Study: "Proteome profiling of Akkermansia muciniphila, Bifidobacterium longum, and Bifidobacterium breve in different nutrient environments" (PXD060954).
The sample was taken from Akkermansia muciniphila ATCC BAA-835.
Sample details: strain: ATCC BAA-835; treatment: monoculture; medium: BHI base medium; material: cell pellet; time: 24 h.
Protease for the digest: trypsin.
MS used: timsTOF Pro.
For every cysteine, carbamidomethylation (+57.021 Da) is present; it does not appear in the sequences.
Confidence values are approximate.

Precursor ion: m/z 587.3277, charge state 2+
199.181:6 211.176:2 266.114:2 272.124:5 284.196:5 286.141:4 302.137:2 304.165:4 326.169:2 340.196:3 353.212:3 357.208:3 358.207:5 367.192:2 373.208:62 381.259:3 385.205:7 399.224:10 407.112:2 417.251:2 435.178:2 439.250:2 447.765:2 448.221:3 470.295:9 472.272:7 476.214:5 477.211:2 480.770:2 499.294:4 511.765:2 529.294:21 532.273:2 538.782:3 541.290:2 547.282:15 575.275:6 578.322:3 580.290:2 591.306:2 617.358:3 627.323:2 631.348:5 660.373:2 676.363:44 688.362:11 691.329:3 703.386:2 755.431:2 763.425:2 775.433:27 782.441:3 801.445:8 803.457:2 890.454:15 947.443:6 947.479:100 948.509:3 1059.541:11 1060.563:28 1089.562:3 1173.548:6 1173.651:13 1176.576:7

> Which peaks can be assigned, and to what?
a(2) (199.181), internal-GDV (272.124), b(3) (284.196), internal-LGD (286.141), internal-VFG (304.165), internal-VPE (326.169), y(3) (373.208), internal-LGDV (385.205), b(4) (399.224), y(4) (472.272), y(5) (529.294), parent-H2O++ (578.322), y(6) (676.363), y(7) (775.433), b(8) (801.445), y(8) (890.454), y(9) (947.479), y(10) (1060.563), parent (1173.651)

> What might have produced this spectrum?
LLGDVFGVPEK (0.99)